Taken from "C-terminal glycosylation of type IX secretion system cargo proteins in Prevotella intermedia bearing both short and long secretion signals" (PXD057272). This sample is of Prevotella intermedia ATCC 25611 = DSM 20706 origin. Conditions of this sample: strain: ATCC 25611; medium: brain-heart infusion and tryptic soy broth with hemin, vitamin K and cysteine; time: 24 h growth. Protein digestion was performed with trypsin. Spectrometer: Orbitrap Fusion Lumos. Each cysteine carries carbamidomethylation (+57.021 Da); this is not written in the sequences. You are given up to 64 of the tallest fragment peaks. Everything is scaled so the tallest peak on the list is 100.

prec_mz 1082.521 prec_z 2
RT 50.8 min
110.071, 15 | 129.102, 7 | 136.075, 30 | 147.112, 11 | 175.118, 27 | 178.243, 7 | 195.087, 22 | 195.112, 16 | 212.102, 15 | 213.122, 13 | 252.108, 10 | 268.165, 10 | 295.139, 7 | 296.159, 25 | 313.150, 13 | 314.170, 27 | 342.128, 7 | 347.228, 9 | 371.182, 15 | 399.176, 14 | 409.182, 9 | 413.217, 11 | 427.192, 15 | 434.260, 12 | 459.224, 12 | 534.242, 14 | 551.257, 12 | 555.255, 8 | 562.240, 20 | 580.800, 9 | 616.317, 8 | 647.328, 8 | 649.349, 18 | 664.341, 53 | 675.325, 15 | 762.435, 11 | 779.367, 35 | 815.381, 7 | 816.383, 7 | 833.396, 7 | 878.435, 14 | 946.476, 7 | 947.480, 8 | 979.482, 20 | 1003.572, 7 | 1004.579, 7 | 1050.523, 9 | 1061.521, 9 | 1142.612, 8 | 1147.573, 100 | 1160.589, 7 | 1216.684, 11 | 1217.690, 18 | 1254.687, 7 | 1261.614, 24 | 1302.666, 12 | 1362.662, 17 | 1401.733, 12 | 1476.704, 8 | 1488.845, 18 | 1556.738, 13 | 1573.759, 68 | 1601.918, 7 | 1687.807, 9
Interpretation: (+42.01)-IGTYNPNTNPATVDLNFDR (strong)
Formula: C94H142N26O33 | Calculated monoisotopic mass: 2163.0233 Da | Intensity explained: 58% | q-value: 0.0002 | Protein: Small ribosomal subunit protein bS16 (rpsP, A0A2A6ECG5) | Organism: Prevotella intermedia | Order not shown by the fragments: I1-G2, N16-D18
Ion assignments:
m/z 175.118: y1
m/z 551.257: y4
m/z 664.341: y5
m/z 779.367: y6
m/z 878.435: y7
m/z 979.482: y8
m/z 1050.523: y9
m/z 1147.573: y10
m/z 1261.614: y11
m/z 1362.662: y12
m/z 1476.704: y13
m/z 1573.759: y14
m/z 1687.807: y15
m/z 213.122: b2
m/z 314.170: b3
m/z 1556.738: y14-NH3
m/z 195.112: b2-H2O
m/z 296.159: b3-H2O
m/z 459.224: b4-H2O
m/z 212.102: int NP
m/z 295.139: int PNT-H2O
m/z 313.150: int PNT
m/z 427.192: int NPNT
m/z 136.075: Imm-Y